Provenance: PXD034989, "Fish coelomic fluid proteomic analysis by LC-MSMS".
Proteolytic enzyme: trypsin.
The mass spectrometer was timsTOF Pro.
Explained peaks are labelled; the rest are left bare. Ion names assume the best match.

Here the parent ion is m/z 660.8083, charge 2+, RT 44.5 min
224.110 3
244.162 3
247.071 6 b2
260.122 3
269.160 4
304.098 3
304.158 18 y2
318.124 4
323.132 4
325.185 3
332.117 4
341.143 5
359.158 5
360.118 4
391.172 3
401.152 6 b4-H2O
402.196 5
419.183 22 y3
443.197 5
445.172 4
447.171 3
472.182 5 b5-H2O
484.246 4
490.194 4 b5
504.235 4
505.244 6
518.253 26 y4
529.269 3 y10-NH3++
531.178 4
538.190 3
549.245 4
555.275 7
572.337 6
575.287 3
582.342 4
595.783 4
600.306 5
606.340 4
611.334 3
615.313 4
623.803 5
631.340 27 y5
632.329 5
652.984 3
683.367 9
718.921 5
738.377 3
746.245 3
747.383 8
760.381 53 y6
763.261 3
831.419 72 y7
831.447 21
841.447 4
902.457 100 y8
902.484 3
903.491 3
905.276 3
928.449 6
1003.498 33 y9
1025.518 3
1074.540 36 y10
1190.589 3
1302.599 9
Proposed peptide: MDATAAELVDER (confidence 99%)
PTMs: none
Chemical formula: C53H89N15O22S
Explained intensity: 64%
Bonds covered: 9 of 11
Measured neutral mass: 1319.602 Da